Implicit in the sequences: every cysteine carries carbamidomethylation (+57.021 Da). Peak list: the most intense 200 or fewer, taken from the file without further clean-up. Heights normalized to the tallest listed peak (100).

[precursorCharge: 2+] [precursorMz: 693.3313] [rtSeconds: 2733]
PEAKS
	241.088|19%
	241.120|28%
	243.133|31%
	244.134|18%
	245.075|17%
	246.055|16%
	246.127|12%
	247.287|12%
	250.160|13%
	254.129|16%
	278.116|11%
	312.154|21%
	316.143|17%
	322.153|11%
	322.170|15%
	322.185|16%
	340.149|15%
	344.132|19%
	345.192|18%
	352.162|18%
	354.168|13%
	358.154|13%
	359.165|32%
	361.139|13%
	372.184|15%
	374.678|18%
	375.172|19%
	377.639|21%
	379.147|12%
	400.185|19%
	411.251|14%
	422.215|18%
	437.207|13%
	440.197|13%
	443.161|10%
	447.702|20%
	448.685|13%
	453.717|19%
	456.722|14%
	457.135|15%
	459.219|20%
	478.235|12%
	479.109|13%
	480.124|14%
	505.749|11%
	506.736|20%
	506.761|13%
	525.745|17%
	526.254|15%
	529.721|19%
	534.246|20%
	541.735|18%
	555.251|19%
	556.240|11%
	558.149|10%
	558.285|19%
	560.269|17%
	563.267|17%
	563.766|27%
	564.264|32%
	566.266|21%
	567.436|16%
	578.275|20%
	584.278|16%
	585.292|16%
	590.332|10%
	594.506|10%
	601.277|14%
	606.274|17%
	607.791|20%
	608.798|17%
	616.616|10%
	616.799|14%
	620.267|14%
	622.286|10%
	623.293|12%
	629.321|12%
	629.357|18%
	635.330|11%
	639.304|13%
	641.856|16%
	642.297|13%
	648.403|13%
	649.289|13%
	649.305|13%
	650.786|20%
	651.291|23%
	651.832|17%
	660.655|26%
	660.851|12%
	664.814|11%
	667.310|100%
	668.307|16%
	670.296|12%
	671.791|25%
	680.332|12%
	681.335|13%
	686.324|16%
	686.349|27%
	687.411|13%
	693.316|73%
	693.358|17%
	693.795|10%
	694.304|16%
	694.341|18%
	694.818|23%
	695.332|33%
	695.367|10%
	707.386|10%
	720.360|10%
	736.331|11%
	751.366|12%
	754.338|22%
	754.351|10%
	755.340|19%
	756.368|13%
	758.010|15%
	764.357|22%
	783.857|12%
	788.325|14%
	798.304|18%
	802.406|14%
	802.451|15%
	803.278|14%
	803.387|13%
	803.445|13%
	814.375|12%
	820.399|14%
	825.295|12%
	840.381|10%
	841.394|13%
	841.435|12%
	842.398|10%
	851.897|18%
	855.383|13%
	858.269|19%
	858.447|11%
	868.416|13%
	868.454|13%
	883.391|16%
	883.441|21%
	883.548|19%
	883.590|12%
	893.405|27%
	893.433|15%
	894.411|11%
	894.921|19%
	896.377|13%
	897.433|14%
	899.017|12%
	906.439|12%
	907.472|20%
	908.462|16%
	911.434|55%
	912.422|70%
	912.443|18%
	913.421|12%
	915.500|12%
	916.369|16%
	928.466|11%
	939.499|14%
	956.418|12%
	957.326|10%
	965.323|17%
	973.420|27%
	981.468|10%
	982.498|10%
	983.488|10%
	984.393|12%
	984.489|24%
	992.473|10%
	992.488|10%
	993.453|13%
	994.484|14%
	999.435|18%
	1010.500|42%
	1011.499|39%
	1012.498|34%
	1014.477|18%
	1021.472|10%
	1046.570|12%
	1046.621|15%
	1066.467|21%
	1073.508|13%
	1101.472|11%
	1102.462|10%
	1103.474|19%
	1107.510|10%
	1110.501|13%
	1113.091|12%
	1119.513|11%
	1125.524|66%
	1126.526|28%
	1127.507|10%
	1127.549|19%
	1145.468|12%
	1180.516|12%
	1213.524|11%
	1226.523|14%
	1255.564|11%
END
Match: SGNLGHTPFVDEL (prob. 99%)
Calculated monoisotopic mass: 1384.6623 Da
Mass error: -10.3 ppm
Cleavages seen: 8 of 12
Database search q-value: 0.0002
Precursor neutral mass: 1384.648 Da
Ion assignments: 667.310 is b7; 1125.524 is b11; 911.434 is b9; 1010.500 is b10; 1011.499 is b10 isotope; 1012.498 is b10 2nd isotope; 243.133 is y2-H2O; 1126.526 is b11 isotope; 764.357 is b8; 566.266 is b6; 883.441 is a9; 447.702 is b9-NH3++; 459.219 is PFVD internal; 241.088 is b3-H2O; 1127.549 is y10; 912.443 is b9 isotope; 1014.477 is y9; 563.267 is b11++; 372.184 is b4; 893.433 is b9-H2O; 820.399 is y7; 802.406 is y7-H2O; 358.154 is y3-H2O; 649.305 is b7-H2O; 354.168 is b4-H2O; 993.453 is b10-NH3; 505.749 is b10++; 992.488 is b10-H2O; 982.498 is a10; 1107.510 is b11-H2O

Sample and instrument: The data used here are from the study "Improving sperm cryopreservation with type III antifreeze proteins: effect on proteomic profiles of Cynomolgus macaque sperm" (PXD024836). Conditions of this sample: organism: Macaca fascicularis; material: sperm. Digestion enzyme: trypsin. Tandem mass spectra were obtained on timsTOF Pro.